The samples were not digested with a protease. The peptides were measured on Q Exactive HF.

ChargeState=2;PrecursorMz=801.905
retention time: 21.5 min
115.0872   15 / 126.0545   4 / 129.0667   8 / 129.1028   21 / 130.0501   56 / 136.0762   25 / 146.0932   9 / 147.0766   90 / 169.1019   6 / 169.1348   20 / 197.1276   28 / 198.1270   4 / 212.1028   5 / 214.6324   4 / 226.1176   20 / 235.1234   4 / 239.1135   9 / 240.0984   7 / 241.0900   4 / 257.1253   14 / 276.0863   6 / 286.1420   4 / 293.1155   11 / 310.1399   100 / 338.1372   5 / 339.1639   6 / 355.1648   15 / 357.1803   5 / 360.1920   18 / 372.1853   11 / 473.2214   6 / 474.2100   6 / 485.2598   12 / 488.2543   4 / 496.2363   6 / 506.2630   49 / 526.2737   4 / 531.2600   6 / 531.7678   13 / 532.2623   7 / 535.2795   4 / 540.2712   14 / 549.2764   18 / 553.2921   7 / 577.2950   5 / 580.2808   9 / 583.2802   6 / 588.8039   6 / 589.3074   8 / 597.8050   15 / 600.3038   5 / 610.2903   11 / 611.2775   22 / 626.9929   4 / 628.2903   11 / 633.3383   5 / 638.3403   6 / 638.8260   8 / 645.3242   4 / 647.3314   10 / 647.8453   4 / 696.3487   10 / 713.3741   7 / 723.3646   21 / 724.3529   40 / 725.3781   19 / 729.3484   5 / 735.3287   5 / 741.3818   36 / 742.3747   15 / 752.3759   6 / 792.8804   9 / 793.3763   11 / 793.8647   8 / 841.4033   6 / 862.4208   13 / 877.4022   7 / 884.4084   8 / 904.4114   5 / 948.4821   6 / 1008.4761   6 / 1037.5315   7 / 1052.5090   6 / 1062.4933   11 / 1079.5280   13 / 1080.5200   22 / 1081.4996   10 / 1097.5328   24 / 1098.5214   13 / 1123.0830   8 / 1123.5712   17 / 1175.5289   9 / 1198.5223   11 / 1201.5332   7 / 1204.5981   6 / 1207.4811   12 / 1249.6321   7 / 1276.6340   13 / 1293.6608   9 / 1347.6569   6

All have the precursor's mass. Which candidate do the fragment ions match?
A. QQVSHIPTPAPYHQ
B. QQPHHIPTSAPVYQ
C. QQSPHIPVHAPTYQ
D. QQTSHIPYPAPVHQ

B
The counts of b and y ions that match are 3 for A, 14 for B, 5 for C and 4 for D.

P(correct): 0.99
Matched peaks: {"y1-H2O": 129.07, "y1-NH3": 130.05, "imm(Y)": 136.08, "y1": 147.08, "internal PV-CO": 169.13, "internal PV": 197.13, "internal QP": 226.12, "b2-H2O": 239.11, "b2-NH3": 240.10, "b2": 257.13, "internal PTS": 286.14, "y2-NH3": 293.12, "y2": 310.14, "internal PVY": 360.19, "b4-H2O": 473.22, "b4-NH3": 474.21, "internal PHHI": 485.26, "y4": 506.26, "b10-H2O 2+": 540.27, "b10 2+": 549.28, "y5": 577.30, "b11-H2O 2+": 588.80, "b11-H2O 2+ 13C": 589.31, "b11 2+": 597.81, "b5-H2O": 610.29, "b5-NH3": 611.28, "b5": 628.29, "b12-H2O 2+": 638.34, "b12-NH3 2+": 638.83, "b12 2+": 647.33, "b6-H2O": 723.36, "b6-NH3": 724.35, "y13-NH3 2+": 729.35, "b6": 741.38, "p-NH3 2+": 793.38, "y8": 862.42, "b10-H2O": 1079.53, "b10-NH3": 1080.52, "b10": 1097.53, "y11": 1249.63, "b12-NH3": 1276.63, "b12": 1293.66}